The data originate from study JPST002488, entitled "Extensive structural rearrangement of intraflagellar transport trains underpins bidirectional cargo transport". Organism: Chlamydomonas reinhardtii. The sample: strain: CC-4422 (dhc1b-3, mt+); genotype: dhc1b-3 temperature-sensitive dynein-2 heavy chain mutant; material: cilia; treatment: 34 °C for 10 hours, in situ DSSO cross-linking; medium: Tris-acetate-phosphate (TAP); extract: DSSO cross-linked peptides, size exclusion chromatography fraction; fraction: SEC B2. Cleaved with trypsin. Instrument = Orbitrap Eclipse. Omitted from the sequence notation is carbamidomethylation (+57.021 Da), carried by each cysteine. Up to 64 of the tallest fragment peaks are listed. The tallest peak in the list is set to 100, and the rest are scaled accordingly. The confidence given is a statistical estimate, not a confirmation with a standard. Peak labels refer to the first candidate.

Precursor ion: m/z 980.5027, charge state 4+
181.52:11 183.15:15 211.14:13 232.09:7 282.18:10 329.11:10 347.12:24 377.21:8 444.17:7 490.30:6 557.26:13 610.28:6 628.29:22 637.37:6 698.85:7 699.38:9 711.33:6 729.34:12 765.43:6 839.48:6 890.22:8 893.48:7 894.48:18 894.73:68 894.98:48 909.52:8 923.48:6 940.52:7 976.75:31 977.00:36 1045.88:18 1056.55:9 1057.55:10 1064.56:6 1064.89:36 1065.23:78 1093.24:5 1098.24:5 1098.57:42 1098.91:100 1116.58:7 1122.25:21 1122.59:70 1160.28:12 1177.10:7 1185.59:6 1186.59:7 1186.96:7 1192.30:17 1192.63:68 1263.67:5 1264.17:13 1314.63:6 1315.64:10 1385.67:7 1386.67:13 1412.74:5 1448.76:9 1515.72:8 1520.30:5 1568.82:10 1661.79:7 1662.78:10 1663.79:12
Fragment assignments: b3 = 232.09 | b4-H2O = 329.11 | b4 = 347.12 | y3 = 377.21 | b5 = 444.17 | y4 = 490.30 | b6 = 557.26 | b7-H2O = 610.28 | b7 = 628.29 | y5 = 637.37 | b8-H2O = 711.33 | b8 = 729.34 | y6 = 765.43 | y7 = 893.48 | y8 = 1056.55 | y8 isotope = 1057.55 | y9 = 1185.59 | y9 isotope = 1186.59 | y10 = 1314.63 | y11 = 1385.67 | y13 = 1661.79 | y13 isotope = 1662.78 | y13 2nd isotope = 1663.79
Peptide call: SGSDPLATGPAAATLTRPPPGTIKFEAEEYQQFLTTR
Match probability: 90%
Modified residues: none
Chemical formula: C174H272N46O57
Monoisotopic mass: 3917.9799 Da
Precursor mass error: +0.4 ppm
Backbone bonds with an ion: 16 of 36
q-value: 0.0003
Organism: Chlamydomonas reinhardtii